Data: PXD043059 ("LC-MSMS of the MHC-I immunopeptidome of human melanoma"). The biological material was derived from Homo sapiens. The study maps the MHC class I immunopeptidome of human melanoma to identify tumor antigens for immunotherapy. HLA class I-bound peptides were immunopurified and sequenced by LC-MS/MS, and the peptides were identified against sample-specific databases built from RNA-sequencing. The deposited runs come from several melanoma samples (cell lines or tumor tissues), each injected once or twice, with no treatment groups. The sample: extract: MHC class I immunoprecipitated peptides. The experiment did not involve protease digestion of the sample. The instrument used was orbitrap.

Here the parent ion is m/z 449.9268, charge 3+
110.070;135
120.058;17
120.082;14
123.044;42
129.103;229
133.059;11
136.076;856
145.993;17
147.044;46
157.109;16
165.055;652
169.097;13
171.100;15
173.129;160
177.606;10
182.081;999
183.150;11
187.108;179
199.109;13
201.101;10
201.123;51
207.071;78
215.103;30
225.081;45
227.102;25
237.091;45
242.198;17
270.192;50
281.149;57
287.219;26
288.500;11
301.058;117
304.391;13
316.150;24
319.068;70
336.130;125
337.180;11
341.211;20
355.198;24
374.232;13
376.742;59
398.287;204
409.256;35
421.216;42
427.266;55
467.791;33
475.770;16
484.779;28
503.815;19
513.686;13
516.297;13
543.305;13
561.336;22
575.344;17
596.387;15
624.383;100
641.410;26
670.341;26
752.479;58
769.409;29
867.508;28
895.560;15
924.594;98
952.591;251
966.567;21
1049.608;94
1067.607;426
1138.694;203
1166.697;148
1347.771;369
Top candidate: RIKPEKTVDVY [99%]
Modifications: none
Formula: C61H102N16O18
Precursor error: +2.1 ppm
Share of listed intensity explained: 68%
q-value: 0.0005
Source protein: Receptor-type tyrosine-protein phosphatase S (PTPRS, Q13332)
Order taken from the database: R1-I2, P4-E5
Peak identities:
y1	182.081
immonium Y	136.076
b9	1067.607
p	1347.771
b8	952.591
b3	398.287
a10	1138.694
VD-CO internal	187.108
TV-CO internal	173.129
b10	1166.697
b5	624.383
a8	924.594
b9-H2O	1049.608
b6²⁺	376.742
b6	752.479
y2	281.149
b7²⁺	427.266
TV internal	201.123
b2	270.192
b8-H2O²⁺	467.791
VD internal	215.103
PEKTVD internal	670.341
PE internal	227.102
KPE internal	355.198
TVD internal	316.150
a2	242.198
a5	596.387
PE-CO internal	199.109